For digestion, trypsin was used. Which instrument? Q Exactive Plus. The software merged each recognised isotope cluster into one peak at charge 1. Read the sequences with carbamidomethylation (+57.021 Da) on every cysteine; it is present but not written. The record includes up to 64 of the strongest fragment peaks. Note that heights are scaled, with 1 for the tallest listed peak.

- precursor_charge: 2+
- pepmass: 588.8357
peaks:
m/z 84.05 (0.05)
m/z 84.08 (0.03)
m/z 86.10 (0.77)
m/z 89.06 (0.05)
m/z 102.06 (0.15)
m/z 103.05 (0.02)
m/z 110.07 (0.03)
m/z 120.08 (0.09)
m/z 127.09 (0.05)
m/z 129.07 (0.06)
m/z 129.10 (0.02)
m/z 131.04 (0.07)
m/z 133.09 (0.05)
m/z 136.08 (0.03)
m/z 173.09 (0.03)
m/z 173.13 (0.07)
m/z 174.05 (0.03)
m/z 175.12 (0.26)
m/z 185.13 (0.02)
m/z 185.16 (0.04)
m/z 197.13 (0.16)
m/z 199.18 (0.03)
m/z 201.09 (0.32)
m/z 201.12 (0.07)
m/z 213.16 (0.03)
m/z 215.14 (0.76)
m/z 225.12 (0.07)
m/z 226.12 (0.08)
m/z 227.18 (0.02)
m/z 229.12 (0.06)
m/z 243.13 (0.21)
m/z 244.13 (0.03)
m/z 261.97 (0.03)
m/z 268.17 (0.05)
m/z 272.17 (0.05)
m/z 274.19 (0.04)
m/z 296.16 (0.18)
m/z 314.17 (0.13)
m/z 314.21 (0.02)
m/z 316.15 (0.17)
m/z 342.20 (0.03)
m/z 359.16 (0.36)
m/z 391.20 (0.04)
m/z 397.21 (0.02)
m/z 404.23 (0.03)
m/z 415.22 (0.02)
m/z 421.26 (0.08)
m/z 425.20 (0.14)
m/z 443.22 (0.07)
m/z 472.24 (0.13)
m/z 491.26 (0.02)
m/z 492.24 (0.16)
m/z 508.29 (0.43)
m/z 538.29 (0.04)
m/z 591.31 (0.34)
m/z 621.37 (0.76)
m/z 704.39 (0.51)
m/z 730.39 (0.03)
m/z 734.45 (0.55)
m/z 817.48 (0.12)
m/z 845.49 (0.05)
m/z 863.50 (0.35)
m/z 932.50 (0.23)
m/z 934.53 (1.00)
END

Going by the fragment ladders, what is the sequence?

A neutral mass of 1175.657 Da follows from the precursor at m/z 588.8357 with charge 2+.

The y series goes from the C-terminus, and its starting value is water plus a proton (19.018):
y1 175.12: +156.10 = R
y2 274.19: +99.07 = V
y3 421.26: +147.07 = F
y4 508.29: +87.03 = S
y5 621.37: +113.08 = L/I
y6 734.45: +113.08 = L/I
y7 863.50: +129.05 = E
y8 934.53: +71.03 = A
Gap between the last y ion and the whole peptide (MH+): 242.13 = perhaps E + L/I, or K + N (order unknown)

b series, N-terminal residue first, counted from a proton (1.007):
b2 243.13: +242.12 = perhaps E + L/I, or K + N (order unknown)
b3 314.17: +71.04 = A
b4 443.22: +129.05 = E

What the steps support is [242.12 Da]AELLSFVR; they leave the rest open. L stands for leucine or isoleucine, which have the same mass.

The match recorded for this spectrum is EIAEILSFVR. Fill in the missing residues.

242.12: EI, 242.127 by calculation
Total: 1175.655 Da calculated, 1175.657 Da from the precursor.

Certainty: 99%
Fragment assignments:
934.53: y8+
86.10: immonium L/I
215.14: a2+
621.37: y5+
734.45: y6+
508.29: y4+
863.50: y7+
201.09: int. AE
175.12: y1+
243.13: b2+
296.16: b3-H2O+
102.06: a1+
425.20: b4-H2O+
314.17: b3+
120.08: immonium F
421.26: y3+
173.13: int. LS-CO
443.22: b4+
201.12: int. LS
225.12: b2-H2O+
84.05: immonium E-H2O
845.49: y7-H2O+
538.29: b5-H2O+
274.19: y2+
173.09: int. AE-CO
199.18: int. IL-CO
404.23: y3-NH3+
314.21: int. ILS
227.18: int. IL
491.26: y4-NH3+
185.13: int. IA
415.22: a4+